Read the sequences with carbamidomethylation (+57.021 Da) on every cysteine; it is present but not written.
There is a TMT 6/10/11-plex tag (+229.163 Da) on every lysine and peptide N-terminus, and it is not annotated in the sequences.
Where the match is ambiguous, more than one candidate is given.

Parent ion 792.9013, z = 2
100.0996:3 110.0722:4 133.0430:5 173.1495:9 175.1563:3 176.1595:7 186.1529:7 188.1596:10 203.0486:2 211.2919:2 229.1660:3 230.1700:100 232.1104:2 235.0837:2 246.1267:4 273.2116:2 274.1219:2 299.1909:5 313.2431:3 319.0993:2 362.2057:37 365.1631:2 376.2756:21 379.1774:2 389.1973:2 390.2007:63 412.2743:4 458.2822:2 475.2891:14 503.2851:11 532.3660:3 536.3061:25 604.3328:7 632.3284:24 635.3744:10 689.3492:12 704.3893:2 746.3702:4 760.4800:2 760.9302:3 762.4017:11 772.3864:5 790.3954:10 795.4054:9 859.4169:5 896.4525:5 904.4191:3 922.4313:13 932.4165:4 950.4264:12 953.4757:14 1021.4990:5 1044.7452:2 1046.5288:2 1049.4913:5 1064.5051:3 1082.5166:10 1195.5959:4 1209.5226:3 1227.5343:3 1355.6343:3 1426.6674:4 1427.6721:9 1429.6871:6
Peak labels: y_1 +K = 376.2756, y_2 +C = 536.3061, y_3 +V = 635.3744, y_4 +C = 795.4054, y_5 +T = 896.4525, y_6 +G = 953.4757, y_7 +E = 1082.5166, y_8 +I = 1195.5959, b_1 +C = 390.2007, b_2 +I = 503.2851, b_3 +E = 632.3284, b_4 +G = 689.3492, b_5 +T = 790.3954, b_6 +C = 950.4264, b_7 +V = 1049.4913, b_8 +C = 1209.5226, y_7-H2O = 1064.5051, b_5-H2O = 772.3864, b_6-H2O = 932.4165, a_1 = 362.2057, a_2 = 475.2891, a_3 = 604.3328, a_5 = 762.4017, a_6 = 922.4313, a_7 = 1021.4990, imm. C(cam) = 133.0430, intact tag = 230.1700
Call: CIEGTCVCK
Conf.: near certain, 99%
Competing matches: n/a
Modified residues: only the fixed ones
Monoisotopic mass: 1583.7876 Da
Error: +0.3 ppm
Backbone bonds with an ion: 8 of 8
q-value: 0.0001
From protein: Complement factor I (CFI, P05156)
Location: 54-62
Taxon: Homo sapiens
Measured neutral mass: 1583.788 Da
Residues whose order the peaks leave open: none

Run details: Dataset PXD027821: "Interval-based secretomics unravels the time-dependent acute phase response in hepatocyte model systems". Origin (species): Homo sapiens. Sample conditions: material: secretome (cell culture supernatant). The proteins were cleaved with trypsin. The mass spectrometer used for acquisition was Q Exactive.